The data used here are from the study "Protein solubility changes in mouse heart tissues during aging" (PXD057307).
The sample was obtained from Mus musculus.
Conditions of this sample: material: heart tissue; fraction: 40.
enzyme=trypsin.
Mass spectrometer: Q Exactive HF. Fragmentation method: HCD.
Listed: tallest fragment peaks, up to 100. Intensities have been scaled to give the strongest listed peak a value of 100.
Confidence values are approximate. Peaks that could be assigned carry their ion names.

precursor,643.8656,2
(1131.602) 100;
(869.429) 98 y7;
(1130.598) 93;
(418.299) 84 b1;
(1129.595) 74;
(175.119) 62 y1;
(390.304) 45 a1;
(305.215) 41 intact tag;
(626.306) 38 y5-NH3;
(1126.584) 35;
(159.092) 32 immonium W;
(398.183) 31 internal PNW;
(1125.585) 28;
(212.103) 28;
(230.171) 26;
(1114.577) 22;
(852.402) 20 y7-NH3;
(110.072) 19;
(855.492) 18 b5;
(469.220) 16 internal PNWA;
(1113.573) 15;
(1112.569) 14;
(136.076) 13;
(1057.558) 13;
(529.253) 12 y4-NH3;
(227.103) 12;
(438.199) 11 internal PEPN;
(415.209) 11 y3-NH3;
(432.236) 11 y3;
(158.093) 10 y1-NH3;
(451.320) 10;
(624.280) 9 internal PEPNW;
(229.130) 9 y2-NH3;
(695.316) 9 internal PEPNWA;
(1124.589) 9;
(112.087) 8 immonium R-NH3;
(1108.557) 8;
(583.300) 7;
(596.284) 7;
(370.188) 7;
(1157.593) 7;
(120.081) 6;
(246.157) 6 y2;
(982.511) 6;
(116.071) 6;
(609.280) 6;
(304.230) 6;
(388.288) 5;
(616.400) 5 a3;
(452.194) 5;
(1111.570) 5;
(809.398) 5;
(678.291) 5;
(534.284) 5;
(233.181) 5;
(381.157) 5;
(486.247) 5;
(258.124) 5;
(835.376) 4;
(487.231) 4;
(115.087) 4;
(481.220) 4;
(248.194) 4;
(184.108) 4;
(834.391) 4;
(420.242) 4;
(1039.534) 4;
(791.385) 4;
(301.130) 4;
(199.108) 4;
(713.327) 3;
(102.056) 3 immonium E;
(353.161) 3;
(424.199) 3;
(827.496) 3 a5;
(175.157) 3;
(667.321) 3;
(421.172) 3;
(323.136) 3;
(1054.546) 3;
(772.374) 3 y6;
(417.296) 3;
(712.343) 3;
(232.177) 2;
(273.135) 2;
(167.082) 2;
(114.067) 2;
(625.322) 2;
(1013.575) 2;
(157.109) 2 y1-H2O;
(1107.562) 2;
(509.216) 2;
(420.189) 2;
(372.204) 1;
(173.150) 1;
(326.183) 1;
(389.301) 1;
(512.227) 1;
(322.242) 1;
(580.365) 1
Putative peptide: [+304.2071]-LPEPNWAR
Estimated probability: 0.95
Not ruled out: none in contention
Modified residues: a TMTpro tag on the N-terminus
Matched intensity: 45%
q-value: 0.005
Protein: Geranylgeranyl transferase type-2 subunit alpha (Rabggta, Q9JHK4)
Residues: 120-127
Organism: Mus musculus
Precursor neutral mass: 1285.717 Da